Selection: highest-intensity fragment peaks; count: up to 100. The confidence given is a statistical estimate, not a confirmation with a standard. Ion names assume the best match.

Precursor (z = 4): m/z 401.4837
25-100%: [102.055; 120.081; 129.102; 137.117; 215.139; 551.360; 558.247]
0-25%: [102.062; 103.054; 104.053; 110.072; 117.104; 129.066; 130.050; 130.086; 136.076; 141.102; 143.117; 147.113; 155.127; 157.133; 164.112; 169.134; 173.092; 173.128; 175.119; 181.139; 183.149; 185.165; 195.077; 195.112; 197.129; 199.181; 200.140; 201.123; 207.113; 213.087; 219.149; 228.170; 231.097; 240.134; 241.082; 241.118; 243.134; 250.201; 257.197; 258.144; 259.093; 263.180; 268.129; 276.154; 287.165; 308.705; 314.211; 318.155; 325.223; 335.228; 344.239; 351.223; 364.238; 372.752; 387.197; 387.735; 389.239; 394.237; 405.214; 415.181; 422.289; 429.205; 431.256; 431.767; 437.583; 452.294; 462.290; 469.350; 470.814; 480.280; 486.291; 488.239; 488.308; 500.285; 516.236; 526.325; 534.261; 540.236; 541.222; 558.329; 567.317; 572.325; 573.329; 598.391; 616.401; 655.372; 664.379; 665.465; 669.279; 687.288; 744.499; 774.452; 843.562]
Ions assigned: 147.113 is y1 | 276.154 is y2 | 389.239 is y3 | 488.308 is y4 | 616.401 is y5 | 308.705 is y5^2 | 744.499 is y6 | 372.752 is y6^2 | 843.562 is y7 | 422.289 is y7^2 | 470.814 is y8^2 | 314.211 is y8^3 | 405.214 is b3 | 534.261 is b4 | 664.379 is b11^2 | 129.102 is y1-H2O | 130.086 is y1-NH3 | 258.144 is y2-H2O | 598.391 is y5-H2O | 364.238 is y6-NH3^2 | 526.325 is y9-H2O^2 | 387.197 is b3-H2O | 655.372 is b11-H2O^2 | 325.223 is int(PVK) | 469.350 is int(KKVL) | 102.055 is imm. E | 120.081 is imm. F
First choice: FKEEEPVKKVLEK - 99%
PTMs: none | Elemental formula: C74H123N17O22 | Precursor error: +1.8 ppm | Intensity explained: 48% | Bond coverage: 10 of 12 | Protein match: Heterogeneous nuclear ribonucleoprotein A/B (HNRNPAB, Q99729) | Location: 202-214 | Taxon: Homo sapiens | Observed mass: 1601.906 Da | Order not fixed by the main ion series: F1-E3

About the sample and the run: Sample origin: Homo sapiens. Sample conditions: strain: MCF-7; material: cell lysate; method: SILAC, Q Exactive; silac pair: MCF-7 vs MCF-7 control. The fragments were produced by HCD.